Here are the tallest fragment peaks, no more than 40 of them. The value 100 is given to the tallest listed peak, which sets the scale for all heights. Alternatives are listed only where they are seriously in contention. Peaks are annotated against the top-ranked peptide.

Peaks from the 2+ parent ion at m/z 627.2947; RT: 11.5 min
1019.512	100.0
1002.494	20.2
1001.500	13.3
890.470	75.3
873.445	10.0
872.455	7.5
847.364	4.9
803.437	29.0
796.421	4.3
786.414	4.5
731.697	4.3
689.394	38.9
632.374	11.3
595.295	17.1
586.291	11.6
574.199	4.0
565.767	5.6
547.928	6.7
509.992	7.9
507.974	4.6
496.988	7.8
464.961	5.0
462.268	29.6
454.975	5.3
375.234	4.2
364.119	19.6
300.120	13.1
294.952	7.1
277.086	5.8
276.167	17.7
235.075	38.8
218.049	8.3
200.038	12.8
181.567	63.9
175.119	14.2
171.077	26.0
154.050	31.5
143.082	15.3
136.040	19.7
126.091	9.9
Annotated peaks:
- y1, 175.12
- y2, 276.17
- y3, 375.23
- y4, 462.27
- y5, 632.37
- y6, 689.39
- y7, 803.44
- y8, 890.47
- y9, 1019.51
- b2, 235.08
- b3, 364.12
- y7-NH3, 786.41
- y8-H2O, 872.46
- y8-NH3, 873.45
- y9-H2O, 1001.50
- y9-NH3, 1002.49
- b2-CH4SO, 171.08
- b3-CH4SO, 300.12
- p-CH4SO²⁺, 595.30
- int(M[+15.9949]E), 277.09
- Imm-K(ac)-NH3, 126.09
Top candidate: SM[+15.9949]ESNGK[+42.0106]SVTR
Posterior probability: 99%
PTMs: oxidation on M2 and acetylation on K7
Molecular formula: C48H84N16O21S
Calculated mass: 1252.5718 Da
Mass error: +2.5 ppm
Cleavages seen: 9 of 10
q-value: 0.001
Taxon: Saccharomyces cerevisiae
Cleavage: one end was not made by the enzyme

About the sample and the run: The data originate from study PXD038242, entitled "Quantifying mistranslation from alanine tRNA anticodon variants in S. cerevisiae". Sample source (organism): Saccharomyces cerevisiae. Experimental condition: material: cells; medium: medium lacking leucine and uracil. The protease used was trypsin. MS instrument: Orbitrap Eclipse | fragmentation: HCD.